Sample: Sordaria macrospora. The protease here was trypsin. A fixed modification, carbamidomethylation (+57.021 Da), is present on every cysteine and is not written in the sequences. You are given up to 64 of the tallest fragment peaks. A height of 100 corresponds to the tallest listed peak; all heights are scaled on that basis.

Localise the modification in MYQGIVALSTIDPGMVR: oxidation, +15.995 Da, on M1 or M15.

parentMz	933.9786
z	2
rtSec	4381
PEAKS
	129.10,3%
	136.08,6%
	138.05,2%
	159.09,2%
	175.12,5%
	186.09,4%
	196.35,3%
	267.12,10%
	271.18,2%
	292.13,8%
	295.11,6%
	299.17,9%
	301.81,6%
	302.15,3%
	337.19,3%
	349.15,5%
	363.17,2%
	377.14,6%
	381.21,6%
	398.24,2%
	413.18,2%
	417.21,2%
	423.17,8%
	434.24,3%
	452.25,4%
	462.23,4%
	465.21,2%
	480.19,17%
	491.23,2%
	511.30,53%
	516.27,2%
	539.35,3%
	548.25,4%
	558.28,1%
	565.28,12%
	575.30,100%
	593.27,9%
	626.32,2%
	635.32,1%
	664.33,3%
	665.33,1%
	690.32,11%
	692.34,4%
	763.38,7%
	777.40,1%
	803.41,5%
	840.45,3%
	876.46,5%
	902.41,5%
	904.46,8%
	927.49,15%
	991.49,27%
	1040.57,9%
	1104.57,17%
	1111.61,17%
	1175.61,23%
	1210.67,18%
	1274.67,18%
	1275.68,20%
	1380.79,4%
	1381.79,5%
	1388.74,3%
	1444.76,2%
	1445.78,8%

When tested against y5 at 575.30, y9 at 991.49 and y12 at 1274.67, the placement at M15 holds and the placement at M1 does not. Site = M15; peptide = MYQGIVALSTIDPGM(+15.99)VR.

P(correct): 0.99
Matched peaks: 136.08 Imm-Y, 175.12 y1, 186.09 QG internal, 267.12 a2, 292.13 YQ internal, 295.11 b2, 299.17 QGI internal, 349.15 YQG internal, 398.24 QGIV internal, 423.17 b3, 462.23 YQGI internal, 480.19 b4, 511.30 y5-CH4SO, 565.28 a5, 575.30 y5, 593.27 b5, 626.32 y6-CH4SO, 690.32 y6, 692.34 b6, 763.38 b7, 803.41 y7, 840.45 y8-CH4SO, 876.46 b8, 904.46 y8, 927.49 y9-CH4SO, 991.49 y9, 1040.57 y10-CH4SO, 1104.57 y10, 1111.61 y11-CH4SO, 1175.61 y11, 1210.67 y12-CH4SO, 1274.67 y12, 1275.68 y12 13C, 1380.79 y14-CH4SO, 1381.79 y14-CH4SO 13C